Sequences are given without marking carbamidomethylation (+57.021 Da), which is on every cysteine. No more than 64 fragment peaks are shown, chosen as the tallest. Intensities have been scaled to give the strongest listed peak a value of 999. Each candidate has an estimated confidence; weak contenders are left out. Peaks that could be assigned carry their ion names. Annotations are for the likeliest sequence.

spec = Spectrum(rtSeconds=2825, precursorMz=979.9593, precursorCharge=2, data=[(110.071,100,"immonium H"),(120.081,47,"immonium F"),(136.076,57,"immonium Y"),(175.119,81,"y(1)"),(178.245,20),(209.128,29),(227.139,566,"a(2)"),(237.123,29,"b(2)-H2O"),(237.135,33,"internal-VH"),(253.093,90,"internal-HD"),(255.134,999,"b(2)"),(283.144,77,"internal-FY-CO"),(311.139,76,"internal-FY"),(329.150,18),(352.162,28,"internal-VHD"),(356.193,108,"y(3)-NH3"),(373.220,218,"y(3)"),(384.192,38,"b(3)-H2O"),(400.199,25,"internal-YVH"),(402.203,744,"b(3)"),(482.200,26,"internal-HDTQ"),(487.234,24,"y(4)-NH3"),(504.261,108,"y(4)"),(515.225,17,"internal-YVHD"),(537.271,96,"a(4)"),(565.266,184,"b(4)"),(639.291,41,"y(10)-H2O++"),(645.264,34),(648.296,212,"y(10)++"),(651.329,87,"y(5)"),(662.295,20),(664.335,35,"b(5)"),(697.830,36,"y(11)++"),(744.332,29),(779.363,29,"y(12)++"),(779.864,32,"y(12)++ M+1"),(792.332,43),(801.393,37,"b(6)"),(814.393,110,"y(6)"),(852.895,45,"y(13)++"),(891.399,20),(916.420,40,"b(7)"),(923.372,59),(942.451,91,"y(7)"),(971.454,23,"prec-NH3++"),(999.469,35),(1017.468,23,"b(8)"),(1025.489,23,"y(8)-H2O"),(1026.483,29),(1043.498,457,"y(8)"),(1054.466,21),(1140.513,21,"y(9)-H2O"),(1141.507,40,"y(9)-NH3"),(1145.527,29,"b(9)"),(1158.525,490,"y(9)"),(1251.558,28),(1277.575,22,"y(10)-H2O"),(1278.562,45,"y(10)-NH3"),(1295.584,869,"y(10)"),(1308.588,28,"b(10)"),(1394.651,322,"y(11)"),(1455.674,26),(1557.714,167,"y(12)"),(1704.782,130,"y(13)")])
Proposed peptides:
1. (+26.02)-EVFYVHDTQYFMPTR | 0.85
Backbone bonds with an ion: 12 of 14
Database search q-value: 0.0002
Neutral mass: 1957.904 Da
Residues whose order the peaks leave open: E1-V2, P13-T14

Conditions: This sample is of Prevotella intermedia ATCC 25611 = DSM 20706 origin. Conditions of this sample: strain: ATCC 25611. The digestion used trypsin. Data acquired on Orbitrap Fusion Lumos.